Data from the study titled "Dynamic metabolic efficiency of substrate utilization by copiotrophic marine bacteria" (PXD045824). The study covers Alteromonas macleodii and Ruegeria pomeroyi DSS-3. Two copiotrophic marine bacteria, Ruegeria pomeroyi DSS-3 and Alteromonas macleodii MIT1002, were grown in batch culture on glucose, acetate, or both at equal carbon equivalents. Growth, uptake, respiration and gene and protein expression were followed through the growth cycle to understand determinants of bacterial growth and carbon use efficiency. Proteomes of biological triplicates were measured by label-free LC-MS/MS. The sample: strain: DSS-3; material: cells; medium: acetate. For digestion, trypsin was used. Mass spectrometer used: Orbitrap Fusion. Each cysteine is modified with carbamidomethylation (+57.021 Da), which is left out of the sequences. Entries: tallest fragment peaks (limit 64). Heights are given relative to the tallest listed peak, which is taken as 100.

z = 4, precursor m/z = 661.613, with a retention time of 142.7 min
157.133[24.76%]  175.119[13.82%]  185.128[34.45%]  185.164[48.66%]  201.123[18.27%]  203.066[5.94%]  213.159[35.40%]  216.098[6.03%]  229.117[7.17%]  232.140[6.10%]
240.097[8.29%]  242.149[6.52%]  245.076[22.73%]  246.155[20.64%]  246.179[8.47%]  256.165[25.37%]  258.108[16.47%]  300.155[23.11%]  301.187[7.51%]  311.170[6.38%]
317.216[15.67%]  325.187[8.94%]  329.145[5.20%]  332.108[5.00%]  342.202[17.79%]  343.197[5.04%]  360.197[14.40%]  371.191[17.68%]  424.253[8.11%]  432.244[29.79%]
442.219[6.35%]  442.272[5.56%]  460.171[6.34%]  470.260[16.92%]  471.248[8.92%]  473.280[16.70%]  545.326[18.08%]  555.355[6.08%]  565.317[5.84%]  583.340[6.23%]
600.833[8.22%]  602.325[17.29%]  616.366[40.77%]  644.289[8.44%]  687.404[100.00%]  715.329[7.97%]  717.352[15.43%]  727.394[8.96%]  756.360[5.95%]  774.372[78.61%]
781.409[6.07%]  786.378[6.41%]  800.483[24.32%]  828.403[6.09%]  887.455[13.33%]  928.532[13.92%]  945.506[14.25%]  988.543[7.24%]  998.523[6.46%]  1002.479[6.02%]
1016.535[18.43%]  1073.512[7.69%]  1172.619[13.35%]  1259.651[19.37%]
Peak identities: y2 +VK 246.179; y3 +A 317.216; y4 +D 432.244; y5 +I 545.326; y6 +A 616.366; y7 +A 687.404; y8 +I 800.483; y9 +Q 928.532; y11 +DE 1172.619; y12 +S 1259.651; b2 +LV 213.159; b3 +E 342.202; b5 +AG 470.260; b6 +I 583.340; b8 +GS 727.394; b10 +FA 945.506; b11 +A 1016.535; b11-H2O 998.523; a2 185.164; a11 988.543; AL-CO internal 157.133; AL internal 185.128; LS internal 201.123; SD internal 203.066; VE internal 229.117; EQ-H2O internal 240.097; QI internal 242.149; DE internal 245.076; AAL internal 256.165; EQ internal 258.108; VEA internal 300.155; SDE internal 332.108; AALS internal 343.197; EQI internal 371.191
Rank 1: LVEAGIGSFAALAALSDEQIAAIDAVK - 99%
PTMs: none
Formula: C118H195N29O39
Calculated mass: 2642.4167 Da
Intensity explained: 67%
Backbone bonds with an ion: 17 of 26
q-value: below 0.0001
Measured neutral mass: 2642.423 Da
Residues the ladder does not order: L1-V2, A4-G5, G7-S8, F9-A10, L12-L15, D17-E18, V26-K27
Probable second peptide in the scan: GGTLLIDEIADIGDELQGR, charge 3, m/z 662.34; its peaks: y1 175.119; b3 216.098; y2 232.140; y3 360.197; y4 473.280; y5 602.325; y6 717.352; y7 774.372; y8 887.455; y9 1002.479; y10 1073.512